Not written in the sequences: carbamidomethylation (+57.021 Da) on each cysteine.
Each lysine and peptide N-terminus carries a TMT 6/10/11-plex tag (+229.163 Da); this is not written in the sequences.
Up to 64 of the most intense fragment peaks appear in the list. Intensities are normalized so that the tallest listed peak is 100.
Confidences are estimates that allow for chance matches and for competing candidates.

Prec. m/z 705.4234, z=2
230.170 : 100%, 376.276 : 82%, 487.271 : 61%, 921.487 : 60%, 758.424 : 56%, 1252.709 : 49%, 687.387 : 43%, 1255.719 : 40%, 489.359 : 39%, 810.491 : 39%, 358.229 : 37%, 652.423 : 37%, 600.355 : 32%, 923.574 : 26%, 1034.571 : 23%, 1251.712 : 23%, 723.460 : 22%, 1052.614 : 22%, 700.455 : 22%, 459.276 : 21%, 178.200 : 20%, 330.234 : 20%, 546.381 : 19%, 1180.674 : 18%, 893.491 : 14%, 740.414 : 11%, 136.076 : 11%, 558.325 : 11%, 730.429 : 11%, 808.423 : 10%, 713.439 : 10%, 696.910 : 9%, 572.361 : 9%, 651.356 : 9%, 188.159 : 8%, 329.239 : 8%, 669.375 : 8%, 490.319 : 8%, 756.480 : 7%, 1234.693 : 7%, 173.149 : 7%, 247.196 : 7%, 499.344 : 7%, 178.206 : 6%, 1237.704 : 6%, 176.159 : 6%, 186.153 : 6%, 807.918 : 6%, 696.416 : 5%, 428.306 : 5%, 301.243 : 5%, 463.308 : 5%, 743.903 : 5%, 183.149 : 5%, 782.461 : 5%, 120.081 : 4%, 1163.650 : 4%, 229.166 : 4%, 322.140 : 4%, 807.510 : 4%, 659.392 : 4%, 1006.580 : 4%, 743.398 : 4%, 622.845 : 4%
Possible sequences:
1. QELSAYIK, very strong, 99%
PTMs: only the fixed ones
Theoretical neutral mass: 1408.8332 Da
Precursor mass error: -0.6 ppm
Matched intensity: 68%
From protein: Tetratricopeptide repeat protein 39C (Ttc39c, Q8VE09)
Peak labels: imm. Y 136.08 | intact tag 230.17 | int. SAY 322.14 | a(1) 330.23 | b(1) 358.23 | y(1) 376.28 | a(2) 459.28 | b(2) 487.27 | y(2) 489.36 | a(3) 572.36 | b(3) 600.36 | y(3) 652.42 | a(4) 659.39 | b(4)-H2O 669.38 | b(4) 687.39 | p-H2O²⁺ 696.42 | p-NH3²⁺ 696.91 | y(4) 723.46 | a(5) 730.43 | b(5)-H2O 740.41 | b(5) 758.42 | y(5) 810.49 | a(6) 893.49 | b(6) 921.49 | y(6) 923.57 | a(7) 1006.58 | b(7) 1034.57 | y(7) 1052.61

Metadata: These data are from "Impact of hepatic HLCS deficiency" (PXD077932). The sample material stems from Mus musculus. Recorded for this sample: run type: fraction series; material: liver; genotype: Hlcs floxed; time: 24 h fasted; tmt mix: eGFP-injected control and iCre-injected Hlcs liver knockout; fraction: 6. Digestion: trypsin. Tandem mass spectra were obtained on Orbitrap Fusion Lumos by means of HCD fragmentation.